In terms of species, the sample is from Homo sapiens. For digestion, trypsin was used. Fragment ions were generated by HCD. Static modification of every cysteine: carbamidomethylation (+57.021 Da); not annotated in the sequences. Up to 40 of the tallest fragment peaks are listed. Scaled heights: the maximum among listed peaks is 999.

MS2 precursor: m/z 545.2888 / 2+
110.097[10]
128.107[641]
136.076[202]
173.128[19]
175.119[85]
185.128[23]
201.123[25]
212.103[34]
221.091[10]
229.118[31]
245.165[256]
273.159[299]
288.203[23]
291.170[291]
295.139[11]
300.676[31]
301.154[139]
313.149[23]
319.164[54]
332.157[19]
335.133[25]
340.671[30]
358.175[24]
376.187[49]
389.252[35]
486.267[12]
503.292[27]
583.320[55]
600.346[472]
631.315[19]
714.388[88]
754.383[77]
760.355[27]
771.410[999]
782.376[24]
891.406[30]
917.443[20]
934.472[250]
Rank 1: (ac)-LYGNPNTLR (confidence 99%)
Calculated mass: 1088.5615 Da | Precursor error: +1.5 ppm | From protein: Tubulin-specific chaperone C (TBCC, Q15814) | Stretches of unproven order: none
Annotation:
110.097[10] <?>
128.107[641] <a1>
136.076[202] <immonium Y>
173.128[19] <?>
175.119[85] <y1>
185.128[23] <?>
201.123[25] <?>
212.103[34] <int. NP>
221.091[10] <int. YG>
229.118[31] <?>
245.165[256] <?>
273.159[299] <?>
288.203[23] <y2>
291.170[291] <a2>
295.139[11] <int. PNT-H2O>
300.676[31] <y5++>
301.154[139] <b2-H2O>
313.149[23] <int. PNT>
319.164[54] <b2>
332.157[19] <?>
335.133[25] <int. YGN>
340.671[30] <?>
358.175[24] <b3-H2O>
376.187[49] <b3>
389.252[35] <y3>
486.267[12] <y4-NH3>
503.292[27] <y4>
583.320[55] <y5-NH3>
600.346[472] <y5>
631.315[19] <?>
714.388[88] <y6>
754.383[77] <y7-NH3>
760.355[27] <?>
771.410[999] <y7>
782.376[24] <?>
891.406[30] <?>
917.443[20] <y8-NH3>
934.472[250] <y8>